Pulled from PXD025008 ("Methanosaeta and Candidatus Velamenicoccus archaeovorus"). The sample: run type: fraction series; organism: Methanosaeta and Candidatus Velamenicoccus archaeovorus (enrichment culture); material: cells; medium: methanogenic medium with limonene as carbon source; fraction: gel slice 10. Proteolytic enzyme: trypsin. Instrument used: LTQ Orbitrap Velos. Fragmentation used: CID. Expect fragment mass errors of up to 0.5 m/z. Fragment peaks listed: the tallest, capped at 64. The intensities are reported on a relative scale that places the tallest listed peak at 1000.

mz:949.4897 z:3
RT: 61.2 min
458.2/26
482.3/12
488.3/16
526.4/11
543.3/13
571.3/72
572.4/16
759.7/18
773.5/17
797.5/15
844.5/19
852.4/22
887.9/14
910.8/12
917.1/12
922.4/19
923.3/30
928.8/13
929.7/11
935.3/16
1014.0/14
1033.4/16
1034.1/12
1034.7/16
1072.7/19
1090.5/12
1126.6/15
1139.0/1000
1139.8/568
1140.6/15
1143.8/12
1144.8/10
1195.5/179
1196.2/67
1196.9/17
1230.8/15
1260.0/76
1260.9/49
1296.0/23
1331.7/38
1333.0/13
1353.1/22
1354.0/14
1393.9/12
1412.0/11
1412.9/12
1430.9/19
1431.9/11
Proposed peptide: AADAEIPIYEAGQQIDRPYTEIGVVK [probable, 90%]
Mods: none | Elemental formula: C127H200N32O42 | Intensity explained: 53% | Backbone bonds with an ion: 5 of 25 | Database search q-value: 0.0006 | Observed mass: 2845.447 Da | Stretches of unproven order: D3-A4, P7-A11, G12-K26
Ion assignments: 458.2: b5, 571.3: b6, 572.4: b6 isotope, 852.4: y15²⁺, 1139.0: y20²⁺, 1195.5: y21²⁺, 1260.0: y22²⁺, 1353.1: y24²⁺